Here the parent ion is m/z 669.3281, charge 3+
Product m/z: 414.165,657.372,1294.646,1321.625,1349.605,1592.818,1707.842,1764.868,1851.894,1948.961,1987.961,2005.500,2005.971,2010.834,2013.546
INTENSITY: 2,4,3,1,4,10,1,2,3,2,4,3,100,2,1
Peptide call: no confident match

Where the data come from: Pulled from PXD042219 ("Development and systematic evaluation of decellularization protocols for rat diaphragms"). Species: Rattus norvegicus. The study compares decellularization protocols for rat diaphragms using 1% or 0.1% sodium dodecyl sulfate or 4% sodium deoxycholate, applied by orbital shaking or retrograde perfusion through the vena cava. Decellularized matrices were assessed by DNA quantification, biomechanics, histology, electron microscopy and proteomics. The digest was prepared with trypsin. Acquisition was done on impact II.